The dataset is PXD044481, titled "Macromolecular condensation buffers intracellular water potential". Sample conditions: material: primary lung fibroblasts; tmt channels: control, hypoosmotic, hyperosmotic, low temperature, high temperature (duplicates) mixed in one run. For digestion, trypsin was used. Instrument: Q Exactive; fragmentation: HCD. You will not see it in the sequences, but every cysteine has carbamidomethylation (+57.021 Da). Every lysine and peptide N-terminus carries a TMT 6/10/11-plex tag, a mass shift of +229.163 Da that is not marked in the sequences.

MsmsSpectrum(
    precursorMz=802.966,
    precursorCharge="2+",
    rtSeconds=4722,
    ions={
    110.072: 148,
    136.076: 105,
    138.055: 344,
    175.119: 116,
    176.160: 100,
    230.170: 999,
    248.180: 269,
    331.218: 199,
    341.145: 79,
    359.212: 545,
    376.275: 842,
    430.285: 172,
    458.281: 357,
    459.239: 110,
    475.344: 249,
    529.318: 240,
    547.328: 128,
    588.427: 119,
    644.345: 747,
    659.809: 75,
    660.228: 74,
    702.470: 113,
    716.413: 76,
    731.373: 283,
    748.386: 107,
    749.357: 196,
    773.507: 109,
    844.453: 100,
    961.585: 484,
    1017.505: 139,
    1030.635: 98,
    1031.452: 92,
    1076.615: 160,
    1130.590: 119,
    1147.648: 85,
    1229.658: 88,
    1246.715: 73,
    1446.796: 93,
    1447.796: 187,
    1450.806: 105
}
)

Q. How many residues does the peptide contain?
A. Residues: 11.

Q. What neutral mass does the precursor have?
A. Using (m/z − 1.00728) × 2, the mass is 1603.917 Da.

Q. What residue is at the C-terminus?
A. Lysine (K)

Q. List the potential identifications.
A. {"EVAN[Deamidated]STANLVK": 0.99}

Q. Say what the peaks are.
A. {"376.275": "y1", "475.344": "y2", "588.427": "y3", "702.470": "y4", "773.507": "y5", "961.585": "y7", "1076.615": "y8", "1147.648": "y9", "1246.715": "y10", "359.212": "b1", "458.281": "b2", "529.318": "b3", "644.345": "b4", "731.373": "b5", "1017.505": "b8", "1130.590": "b9", "1229.658": "b10", "331.218": "a1", "430.285": "a2", "230.170": "whole tag"}

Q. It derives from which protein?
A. Talin-1 (Tln1, P26039), residues 1531 to 1541; it is shared, with other genes numbering 1.

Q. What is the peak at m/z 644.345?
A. The ion b4 gives the peak at m/z 644.345; it corresponds to the first 4 residues (EVAN), charge 1+.

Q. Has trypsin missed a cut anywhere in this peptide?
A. No site was missed.

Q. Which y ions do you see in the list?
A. y1, y2, y3, y4, y5, y7, y8, y9 and y10.